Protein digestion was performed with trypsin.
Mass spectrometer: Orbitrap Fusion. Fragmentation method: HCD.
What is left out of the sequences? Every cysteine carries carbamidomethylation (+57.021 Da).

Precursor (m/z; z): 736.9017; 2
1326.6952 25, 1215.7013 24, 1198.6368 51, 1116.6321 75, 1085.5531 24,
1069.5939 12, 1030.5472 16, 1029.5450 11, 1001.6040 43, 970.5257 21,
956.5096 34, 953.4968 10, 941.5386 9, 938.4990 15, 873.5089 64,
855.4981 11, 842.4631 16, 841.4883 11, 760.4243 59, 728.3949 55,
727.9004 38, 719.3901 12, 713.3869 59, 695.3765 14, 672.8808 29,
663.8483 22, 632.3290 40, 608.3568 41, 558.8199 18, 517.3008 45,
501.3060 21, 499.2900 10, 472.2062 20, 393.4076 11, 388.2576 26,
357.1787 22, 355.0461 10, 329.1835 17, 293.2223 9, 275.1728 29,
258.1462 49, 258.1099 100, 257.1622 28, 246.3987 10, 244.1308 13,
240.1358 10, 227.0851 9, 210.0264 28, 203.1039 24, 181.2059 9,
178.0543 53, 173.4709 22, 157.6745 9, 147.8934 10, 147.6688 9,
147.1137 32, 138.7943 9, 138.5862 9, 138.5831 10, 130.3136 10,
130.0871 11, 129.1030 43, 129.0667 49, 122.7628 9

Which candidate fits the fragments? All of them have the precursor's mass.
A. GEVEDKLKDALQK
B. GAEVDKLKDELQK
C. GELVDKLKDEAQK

B, GAEVDKLKDELQK.

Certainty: 0.99
Interpreted peaks:
b3: 258.1099
y9: 1116.6321
y7: 873.5089
b7: 713.3869
y6: 760.4243
parent-NH3 2+: 728.3949
b11: 1198.6368
b2: 129.0667
y2-NH3: 258.1462
y4: 517.3008
y8: 1001.6040
y1-H2O: 129.1030
y10 2+: 608.3568
y5: 632.3290
parent-H2O 2+: 727.9004
b9: 956.5096
y1: 147.1137
y2: 275.1728
y11 2+: 672.8808
y2-H2O: 257.1622
y3: 388.2576
b12: 1326.6952
y10: 1215.7013
b10: 1085.5531
b4: 357.1787
b12 2+: 663.8483
y8 2+: 501.3060
b5: 472.2062
y9 2+: 558.8199
a4: 329.1835
b9-H2O: 938.4990
b7-H2O: 695.3765
int(DK): 244.1308
y1-NH3: 130.0871
b8: 841.4883
y7-H2O: 855.4981
y4-H2O: 499.2900